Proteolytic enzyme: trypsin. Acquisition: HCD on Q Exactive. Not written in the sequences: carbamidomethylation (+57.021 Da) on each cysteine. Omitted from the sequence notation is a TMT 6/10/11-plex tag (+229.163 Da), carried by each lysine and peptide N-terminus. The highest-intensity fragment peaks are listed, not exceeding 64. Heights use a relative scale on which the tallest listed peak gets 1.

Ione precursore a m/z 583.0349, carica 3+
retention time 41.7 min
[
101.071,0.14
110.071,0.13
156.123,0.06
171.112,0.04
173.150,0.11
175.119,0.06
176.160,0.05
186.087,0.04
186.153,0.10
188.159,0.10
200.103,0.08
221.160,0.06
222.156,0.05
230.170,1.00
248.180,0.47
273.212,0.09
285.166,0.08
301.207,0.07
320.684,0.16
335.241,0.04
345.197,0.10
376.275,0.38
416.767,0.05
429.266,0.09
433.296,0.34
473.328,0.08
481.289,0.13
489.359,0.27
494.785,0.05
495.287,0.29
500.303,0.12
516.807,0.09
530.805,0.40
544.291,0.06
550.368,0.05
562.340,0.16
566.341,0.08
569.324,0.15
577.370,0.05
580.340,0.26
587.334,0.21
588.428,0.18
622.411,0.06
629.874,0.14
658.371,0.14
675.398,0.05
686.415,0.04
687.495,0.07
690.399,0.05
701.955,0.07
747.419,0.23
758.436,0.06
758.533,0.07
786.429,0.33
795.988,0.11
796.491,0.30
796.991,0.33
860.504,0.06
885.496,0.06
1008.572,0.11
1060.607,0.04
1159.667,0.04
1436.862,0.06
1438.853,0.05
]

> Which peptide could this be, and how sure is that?
DKGTEAVVLK
Reliability: 0.99

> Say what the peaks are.
ion	m/z
intact tag	230.170
b1	345.197
y1	376.275
y2	489.359
b5++	495.287
b6++	530.805
b7++	580.340
y3	588.428
b8++	629.874
b9++	686.415
y4	687.495
y9++	701.955
y5	758.533
b6	1060.607
b7	1159.667
Another precursor seems to contribute: AAGASAQVLGQEGK (3+, m/z 582.34): b3 429.266, y2 433.296, b4 500.303, y3 562.340, b5 587.334, b6 658.371, y4 690.399, y5 747.419, b7 786.429, y6 860.504, b8 885.496